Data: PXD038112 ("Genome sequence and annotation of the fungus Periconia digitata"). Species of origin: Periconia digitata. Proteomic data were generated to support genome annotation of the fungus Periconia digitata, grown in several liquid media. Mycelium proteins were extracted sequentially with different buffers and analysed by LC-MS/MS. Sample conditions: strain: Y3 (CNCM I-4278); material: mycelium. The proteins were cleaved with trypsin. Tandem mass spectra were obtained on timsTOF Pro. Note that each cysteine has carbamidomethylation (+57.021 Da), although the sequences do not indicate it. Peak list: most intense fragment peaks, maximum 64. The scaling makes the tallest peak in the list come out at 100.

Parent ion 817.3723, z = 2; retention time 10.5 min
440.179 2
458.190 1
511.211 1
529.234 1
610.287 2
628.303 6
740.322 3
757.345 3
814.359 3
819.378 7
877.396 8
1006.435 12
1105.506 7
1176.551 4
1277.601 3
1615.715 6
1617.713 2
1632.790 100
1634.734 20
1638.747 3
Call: GGGNATAVEGPSATDSSR [0.90]
Modifications: none
Calculated mass: 1632.7340 Da
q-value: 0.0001
Organism: Periconia digitata
Residues the ladder does not order: G1-A5, P11-R18
Fragment matches: 1006.435: y10; 877.396: y9; 1105.506: y11; 628.303: b8; 1176.551: y12; 757.345: b9; 1277.601: y13; 740.322: b9-NH3; 814.359: b10; 610.287: b8-H2O; 529.234: b7